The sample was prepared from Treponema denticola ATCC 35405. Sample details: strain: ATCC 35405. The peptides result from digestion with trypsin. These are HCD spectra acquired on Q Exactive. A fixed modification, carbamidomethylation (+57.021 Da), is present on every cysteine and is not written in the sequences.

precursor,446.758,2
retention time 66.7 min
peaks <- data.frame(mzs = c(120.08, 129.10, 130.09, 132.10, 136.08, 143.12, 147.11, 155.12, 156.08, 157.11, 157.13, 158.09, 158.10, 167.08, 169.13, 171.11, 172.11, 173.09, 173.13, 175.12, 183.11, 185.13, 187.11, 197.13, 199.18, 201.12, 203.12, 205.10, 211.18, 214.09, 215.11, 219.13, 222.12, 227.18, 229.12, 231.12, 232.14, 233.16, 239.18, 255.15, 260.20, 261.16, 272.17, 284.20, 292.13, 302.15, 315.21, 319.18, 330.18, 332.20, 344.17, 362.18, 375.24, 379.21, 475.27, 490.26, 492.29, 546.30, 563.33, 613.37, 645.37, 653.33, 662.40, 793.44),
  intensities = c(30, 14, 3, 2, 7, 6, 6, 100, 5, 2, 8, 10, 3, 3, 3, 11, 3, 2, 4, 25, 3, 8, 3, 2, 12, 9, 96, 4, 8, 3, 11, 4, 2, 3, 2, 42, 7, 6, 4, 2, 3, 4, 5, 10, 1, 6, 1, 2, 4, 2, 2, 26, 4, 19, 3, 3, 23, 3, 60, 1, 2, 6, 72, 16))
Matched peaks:
  175.12 y1
  232.14 y2
  379.21 y3
  492.29 y4
  563.33 y5
  662.40 y6
  793.44 y7
  231.12 b2
  330.18 b3
  157.11 y1-H2O
  158.09 y1-NH3
  215.11 y2-NH3
  362.18 y3-NH3
  475.27 y4-NH3
  546.30 y5-NH3
  645.37 y6-NH3
  203.12 a2
  143.12 int VA-CO
  157.13 int AI-CO
  171.11 int VA
  185.13 int AI
  205.10 int FG
  233.16 int IF-CO
  261.16 int IF
  284.20 int VAI
  302.15 int MVA
  332.20 int AIF
  120.08 imm. F
Candidate sequences:
1) VMVAIFGR, 99%
Modified residues: none | Chemical formula: C41H69N11O9S | Bond coverage: 7 of 7 | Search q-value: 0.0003 | From protein: Transcription termination/antitermination protein NusG (nusG, Q73JJ2) | Location: 164-171 | Species: Treponema denticola | Measured neutral mass: 891.501 Da | Order not fixed by the main ion series: none